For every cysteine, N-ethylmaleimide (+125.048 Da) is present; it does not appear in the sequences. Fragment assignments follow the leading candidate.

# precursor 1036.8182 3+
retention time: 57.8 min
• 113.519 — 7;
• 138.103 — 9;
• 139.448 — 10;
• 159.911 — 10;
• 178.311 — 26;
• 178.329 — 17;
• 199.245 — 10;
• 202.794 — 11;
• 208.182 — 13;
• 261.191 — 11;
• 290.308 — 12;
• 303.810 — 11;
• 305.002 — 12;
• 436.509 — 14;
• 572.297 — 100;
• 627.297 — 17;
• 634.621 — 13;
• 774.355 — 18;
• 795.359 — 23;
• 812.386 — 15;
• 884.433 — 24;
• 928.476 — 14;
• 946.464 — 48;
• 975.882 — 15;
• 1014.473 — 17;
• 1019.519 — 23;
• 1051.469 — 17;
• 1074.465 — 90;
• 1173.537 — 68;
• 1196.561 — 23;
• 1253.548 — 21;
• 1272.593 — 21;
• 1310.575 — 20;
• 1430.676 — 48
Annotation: y4 at 572.297, y6 +SD at 774.355, y9 +GNE at 1074.465, y10 +V at 1173.537, y11 +V at 1272.593, y13 +GT at 1430.676, b14 at 1196.561, b15 +G at 1253.548, b16 +G at 1310.575, b12-NH3 at 1051.469
Candidate: QQGGGAQQGGQAGAGGPSLAGTVVGNESDPNWR, 0.90
Theoretical neutral mass: 3107.4405 Da; Stretches of unproven order: Q1-A14, P17-A20, G21-T22, G25-E27, S28-D29, P30-R33

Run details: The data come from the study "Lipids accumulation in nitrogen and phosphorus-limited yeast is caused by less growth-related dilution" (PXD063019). Species in the dataset: Yarrowia lipolytica and Rhodotorula toruloides. Sample details: strain: IFO0880; material: cells; method: label-free data-dependent acquisition, Orbitrap Fusion Lumos. Digestion protease: trypsin. Precursor fragmentation: HCD.